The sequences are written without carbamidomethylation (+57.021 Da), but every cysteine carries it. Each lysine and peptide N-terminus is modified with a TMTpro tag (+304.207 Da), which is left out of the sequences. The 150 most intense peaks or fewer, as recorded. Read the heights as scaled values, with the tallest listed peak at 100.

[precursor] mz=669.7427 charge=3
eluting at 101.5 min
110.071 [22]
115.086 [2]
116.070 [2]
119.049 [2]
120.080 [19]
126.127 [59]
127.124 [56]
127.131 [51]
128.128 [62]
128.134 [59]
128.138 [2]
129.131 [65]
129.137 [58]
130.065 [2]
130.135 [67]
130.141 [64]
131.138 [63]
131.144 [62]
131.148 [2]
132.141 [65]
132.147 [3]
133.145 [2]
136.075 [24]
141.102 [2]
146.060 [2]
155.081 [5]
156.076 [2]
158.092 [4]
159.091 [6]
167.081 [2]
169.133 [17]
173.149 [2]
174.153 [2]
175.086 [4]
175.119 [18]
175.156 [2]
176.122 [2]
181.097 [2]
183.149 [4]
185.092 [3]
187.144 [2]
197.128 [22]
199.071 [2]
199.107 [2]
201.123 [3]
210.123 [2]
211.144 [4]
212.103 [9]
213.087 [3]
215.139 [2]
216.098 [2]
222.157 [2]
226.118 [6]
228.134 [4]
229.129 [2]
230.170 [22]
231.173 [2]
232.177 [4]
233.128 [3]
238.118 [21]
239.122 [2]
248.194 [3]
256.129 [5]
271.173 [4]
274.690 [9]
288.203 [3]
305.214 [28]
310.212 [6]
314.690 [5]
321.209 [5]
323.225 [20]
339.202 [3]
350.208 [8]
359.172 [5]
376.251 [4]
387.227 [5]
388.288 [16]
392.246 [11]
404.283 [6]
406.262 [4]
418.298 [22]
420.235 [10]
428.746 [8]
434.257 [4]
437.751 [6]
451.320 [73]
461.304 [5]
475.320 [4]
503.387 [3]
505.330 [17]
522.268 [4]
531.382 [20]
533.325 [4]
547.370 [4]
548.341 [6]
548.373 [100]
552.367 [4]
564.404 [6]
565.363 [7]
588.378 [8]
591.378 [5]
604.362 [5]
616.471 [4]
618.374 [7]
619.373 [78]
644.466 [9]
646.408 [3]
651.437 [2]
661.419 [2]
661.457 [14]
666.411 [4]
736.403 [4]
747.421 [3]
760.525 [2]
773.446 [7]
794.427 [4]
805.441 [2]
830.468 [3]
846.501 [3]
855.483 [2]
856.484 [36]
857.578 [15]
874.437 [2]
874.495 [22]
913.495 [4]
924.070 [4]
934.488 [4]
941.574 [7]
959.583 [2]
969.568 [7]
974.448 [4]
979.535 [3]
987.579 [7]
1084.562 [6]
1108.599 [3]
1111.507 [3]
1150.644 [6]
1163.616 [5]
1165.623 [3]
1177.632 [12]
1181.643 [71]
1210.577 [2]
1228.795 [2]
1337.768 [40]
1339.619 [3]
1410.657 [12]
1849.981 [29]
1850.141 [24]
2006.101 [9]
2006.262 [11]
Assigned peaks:
451.320  y(1)
548.373  y(2)
274.690  y(2)++
661.457  y(3)
760.525  y(4)
857.578  y(5)
392.246  b(1)
505.330  b(2)
619.373  b(3)
773.446  b(5)
874.495  b(6)
987.579  b(7)
1150.644  b(8)
856.484  b(6)-H2O
969.568  b(7)-H2O
591.378  a(3)
846.501  a(6)
959.583  a(7)
238.118  int(PGT-H2O)
256.129  int(PGT)
310.212  int(PVL)
136.075  Imm-Y
305.214  cleaved tag
126.127  reporter ion
127.124  reporter ion
127.131  reporter ion
128.128  reporter ion
128.134  reporter ion
128.138  reporter ion
129.131  reporter ion
129.137  reporter ion
130.135  reporter ion
130.141  reporter ion
131.138  reporter ion
131.144  reporter ion
131.148  reporter ion
132.141  reporter ion
132.147  reporter ion
133.145  reporter ion
239.122  int(PGT-H2O) M+1
Best hit: SLNPGTIYPVLPK (confident, 99%)
Molecular formula: C82[13C]14H157N17[15N]4O24
Calculated mass: 2006.2061 Da
Bond coverage: 11 of 12
Protein's organism: Mus musculus
Neutral mass: 2006.206 Da
Order taken from the database: P4-G5

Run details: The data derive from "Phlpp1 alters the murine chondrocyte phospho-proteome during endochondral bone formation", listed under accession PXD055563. The material is from Mus musculus. Sample details: material: chondrocytes; extract: total protein (unenriched); fraction: 07. Digestion of the proteins employed trypsin. The experiment used Orbitrap Fusion Lumos as its mass spectrometer.